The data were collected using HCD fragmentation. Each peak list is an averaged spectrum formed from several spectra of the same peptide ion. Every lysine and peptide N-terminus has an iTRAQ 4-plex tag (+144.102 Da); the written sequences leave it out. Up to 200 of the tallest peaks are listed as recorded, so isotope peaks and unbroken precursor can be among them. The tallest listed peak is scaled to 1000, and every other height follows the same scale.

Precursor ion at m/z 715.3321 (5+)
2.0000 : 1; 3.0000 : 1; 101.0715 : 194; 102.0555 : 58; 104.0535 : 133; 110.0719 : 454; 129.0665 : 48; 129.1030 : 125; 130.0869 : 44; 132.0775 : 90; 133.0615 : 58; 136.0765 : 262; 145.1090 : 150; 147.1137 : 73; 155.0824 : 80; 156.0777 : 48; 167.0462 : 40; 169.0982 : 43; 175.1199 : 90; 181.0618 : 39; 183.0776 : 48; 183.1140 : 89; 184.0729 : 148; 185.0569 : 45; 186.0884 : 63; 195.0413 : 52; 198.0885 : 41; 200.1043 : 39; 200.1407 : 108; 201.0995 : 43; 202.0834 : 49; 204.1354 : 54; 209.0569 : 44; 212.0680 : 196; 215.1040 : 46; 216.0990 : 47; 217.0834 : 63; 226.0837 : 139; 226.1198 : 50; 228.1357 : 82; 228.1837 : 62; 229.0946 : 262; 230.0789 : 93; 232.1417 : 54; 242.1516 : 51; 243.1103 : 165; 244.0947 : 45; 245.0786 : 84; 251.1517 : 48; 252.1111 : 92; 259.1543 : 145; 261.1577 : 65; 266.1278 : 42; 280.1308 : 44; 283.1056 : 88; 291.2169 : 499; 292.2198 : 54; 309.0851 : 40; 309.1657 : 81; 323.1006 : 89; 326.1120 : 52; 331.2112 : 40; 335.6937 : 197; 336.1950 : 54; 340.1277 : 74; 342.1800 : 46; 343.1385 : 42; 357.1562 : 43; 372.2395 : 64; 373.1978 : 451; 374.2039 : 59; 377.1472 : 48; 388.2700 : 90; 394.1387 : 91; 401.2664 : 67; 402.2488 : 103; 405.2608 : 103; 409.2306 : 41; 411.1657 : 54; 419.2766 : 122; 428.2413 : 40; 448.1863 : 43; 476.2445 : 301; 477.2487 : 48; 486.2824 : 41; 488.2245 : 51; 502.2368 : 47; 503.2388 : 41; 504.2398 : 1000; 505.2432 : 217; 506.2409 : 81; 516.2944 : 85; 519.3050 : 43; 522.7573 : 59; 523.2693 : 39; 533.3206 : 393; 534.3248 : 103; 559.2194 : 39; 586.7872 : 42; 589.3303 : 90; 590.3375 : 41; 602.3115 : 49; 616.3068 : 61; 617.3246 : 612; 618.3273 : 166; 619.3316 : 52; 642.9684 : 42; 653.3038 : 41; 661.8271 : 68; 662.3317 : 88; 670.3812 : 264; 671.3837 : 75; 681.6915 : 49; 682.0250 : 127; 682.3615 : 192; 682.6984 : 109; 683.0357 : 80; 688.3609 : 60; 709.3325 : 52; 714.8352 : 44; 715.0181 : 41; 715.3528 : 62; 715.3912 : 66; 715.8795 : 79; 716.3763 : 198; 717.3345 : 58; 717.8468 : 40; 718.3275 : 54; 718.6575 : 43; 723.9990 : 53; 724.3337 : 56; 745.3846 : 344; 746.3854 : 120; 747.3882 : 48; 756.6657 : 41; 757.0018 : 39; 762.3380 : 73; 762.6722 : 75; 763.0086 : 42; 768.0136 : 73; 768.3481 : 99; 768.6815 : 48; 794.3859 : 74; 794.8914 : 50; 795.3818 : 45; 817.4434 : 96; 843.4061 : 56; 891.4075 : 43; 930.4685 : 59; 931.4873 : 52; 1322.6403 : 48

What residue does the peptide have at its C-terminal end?
Lysine, i.e. K.

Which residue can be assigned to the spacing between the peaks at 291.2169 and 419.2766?
The observed gap, 128.0597, agrees with the residue mass of glutamine (Q), 128.0586.

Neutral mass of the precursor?
3571.624 Da, calculated as (m/z − 1.00728) × 5.

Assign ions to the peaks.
[(101.07, "immonium Q"), (102.06, "immonium E"), (104.05, "immonium M"), (110.07, "immonium H"), (136.08, "immonium Y"), (145.11, "intact tag"), (186.09, "int(AN)"), (200.10, "int(QA)"), (200.14, "int(QV-CO)"), (201.10, "int(NN-CO)"), (215.10, "int(VD)"), (216.10, "int(EN-CO)"), (217.08, "int(DE-CO)"), (226.08, "int(EN-H2O)"), (228.14, "int(QV)"), (229.09, "int(NN)"), (242.15, "int(IQ)"), (243.11, "int(NQ)"), (244.09, "int(EN)"), (245.08, "int(DE)"), (252.11, "int(NH)"), (259.15, "b1"), (266.13, "int(HQ)"), (291.22, "y1"), (292.22, "y1 M+1"), (335.69, "y4^2"), (336.20, "y4^2 M+1"), (342.18, "int(NQV)"), (343.14, "int(NNN)"), (357.16, "int(NNQ)"), (373.20, "b2"), (374.20, "b2 M+1"), (401.27, "y2-H2O"), (402.25, "y2-NH3"), (409.23, "y5^2"), (419.28, "y2"), (476.24, "a3"), (477.25, "a3 M+1"), (504.24, "b3"), (505.24, "b3 M+1"), (506.24, "b3 M+2"), (516.29, "y3-NH3"), (523.27, "y7^2"), (533.32, "y3"), (534.32, "y3 M+1"), (589.33, "a4"), (590.34, "a4 M+1"), (617.32, "b4"), (618.33, "b4 M+1"), (619.33, "b4 M+2"), (661.83, "y9^2"), (662.33, "y9^2 M+1"), (670.38, "y4"), (671.38, "y4 M+1"), (745.38, "b5"), (746.39, "b5 M+1"), (747.39, "b5 M+2"), (768.01, "y17^3"), (768.35, "y17^3 M+1"), (768.68, "y17^3 M+2"), (794.39, "y11^2"), (794.89, "y11^2 M+1"), (795.38, "y11^2 M+2"), (817.44, "y5"), (930.47, "b7"), (931.49, "y6"), (1322.64, "y9")]

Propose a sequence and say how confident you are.
NNMIQANNQVDENQNNHQYNNNFHNQK, very high, 99%

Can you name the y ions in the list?
y1, y2, y3, y4, y5, y6, y7, y9, y11 and y17.

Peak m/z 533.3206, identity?
The peak at m/z 533.3206 is y3: the last 3 residues (NQK), charge 1+.

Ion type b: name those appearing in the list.
b1, b2, b3, b4, b5 and b7.